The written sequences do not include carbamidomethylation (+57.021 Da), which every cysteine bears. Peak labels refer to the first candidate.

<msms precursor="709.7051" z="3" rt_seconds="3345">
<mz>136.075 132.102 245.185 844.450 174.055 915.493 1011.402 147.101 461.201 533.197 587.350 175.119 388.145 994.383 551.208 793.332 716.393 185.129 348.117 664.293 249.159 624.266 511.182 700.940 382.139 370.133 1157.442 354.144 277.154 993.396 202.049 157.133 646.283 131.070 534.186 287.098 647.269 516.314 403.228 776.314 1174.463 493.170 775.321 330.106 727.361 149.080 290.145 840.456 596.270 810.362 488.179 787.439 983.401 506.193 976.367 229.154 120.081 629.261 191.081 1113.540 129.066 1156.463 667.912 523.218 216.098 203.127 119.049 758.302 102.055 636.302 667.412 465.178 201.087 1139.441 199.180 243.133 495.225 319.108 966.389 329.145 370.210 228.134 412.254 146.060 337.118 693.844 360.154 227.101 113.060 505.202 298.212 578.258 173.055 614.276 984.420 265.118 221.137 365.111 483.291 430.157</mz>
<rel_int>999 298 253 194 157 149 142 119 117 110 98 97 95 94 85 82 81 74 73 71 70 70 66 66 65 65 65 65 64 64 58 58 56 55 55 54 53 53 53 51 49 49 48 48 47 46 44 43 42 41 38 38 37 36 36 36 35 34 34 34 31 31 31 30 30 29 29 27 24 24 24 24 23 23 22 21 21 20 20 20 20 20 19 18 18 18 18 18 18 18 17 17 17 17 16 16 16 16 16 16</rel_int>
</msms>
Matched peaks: {"102.055": "imm(E)", "157.133": "a2", "175.119": "y1", "185.129": "b2", "290.145": "y2", "298.212": "b3", "403.228": "y3", "412.254": "b4", "483.291": "b5", "516.314": "y4", "587.350": "y5", "716.393": "y6", "727.361": "b7", "844.450": "y8", "915.493": "y9", "1113.540": "b11"}
Assignment: ALINADELASDVAGAEALLDR
ID confidence: 99%
Formula: C90H151N25O34
Calculated mass: 2126.0855 Da
Mass error: +3.7 ppm
Share of listed intensity explained: 17%
Bond coverage: 14 of 20
Observed mass: 2126.093 Da
Order taken from the database: A1-L2, D6-E7, L8-D11, G14-A15

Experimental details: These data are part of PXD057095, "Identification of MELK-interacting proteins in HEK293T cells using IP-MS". Taxon: Homo sapiens. The sample: strain: HEK293T; material: cell lysate; extract: anti-FLAG immunoprecipitate, 3×FLAG peptide eluate; time: 48 h after transfection. Digestion: trypsin. For these measurements the instrument was Q Exactive HF and fragmentation was done by HCD.